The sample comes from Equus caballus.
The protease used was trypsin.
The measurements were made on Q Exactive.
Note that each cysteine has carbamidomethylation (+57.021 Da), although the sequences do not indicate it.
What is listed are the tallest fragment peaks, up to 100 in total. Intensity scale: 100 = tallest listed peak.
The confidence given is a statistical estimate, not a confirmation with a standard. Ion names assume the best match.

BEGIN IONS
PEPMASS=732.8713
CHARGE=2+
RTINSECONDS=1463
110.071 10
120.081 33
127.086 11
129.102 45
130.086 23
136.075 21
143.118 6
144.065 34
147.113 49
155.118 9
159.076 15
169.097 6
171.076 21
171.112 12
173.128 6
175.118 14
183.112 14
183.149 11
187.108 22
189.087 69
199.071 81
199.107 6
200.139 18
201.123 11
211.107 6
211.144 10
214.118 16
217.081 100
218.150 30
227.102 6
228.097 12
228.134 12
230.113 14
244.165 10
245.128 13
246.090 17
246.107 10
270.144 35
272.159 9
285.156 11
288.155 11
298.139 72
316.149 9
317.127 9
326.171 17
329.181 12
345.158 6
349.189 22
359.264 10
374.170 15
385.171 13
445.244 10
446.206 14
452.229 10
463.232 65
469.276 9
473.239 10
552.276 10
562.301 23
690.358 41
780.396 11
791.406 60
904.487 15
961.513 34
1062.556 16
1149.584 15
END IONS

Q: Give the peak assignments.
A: 147.11 = y1; 218.15 = y2; 349.19 = y3; 463.23 = y4; 562.30 = y5; 690.36 = y7; 791.41 = y8; 904.49 = y9; 961.51 = y10; 1062.56 = y11; 1149.58 = y12; 217.08 = b2; 316.15 = b3; 129.10 = y1-H2O; 130.09 = y1-NH3; 200.14 = y2-H2O; 201.12 = y2-NH3; 446.21 = y4-NH3; 199.07 = b2-H2O; 298.14 = b3-H2O; 385.17 = b4-H2O; 189.09 = a2; 288.16 = a3; 143.12 = int GL-CO; 159.08 = int TG; 169.10 = int VS-H2O; 171.11 = int GL; 187.11 = int VS; 214.12 = int VN; 228.10 = int STG-H2O; 228.13 = int GAV; 230.11 = int TGA; 246.09 = int NM; 246.11 = int STG; 272.16 = int TGL; 285.16 = int AVN; 317.13 = int NMA; 329.18 = int GLTG; 345.16 = int VNM

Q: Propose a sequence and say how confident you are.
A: DTVSTGLTGAVNMAK 0.99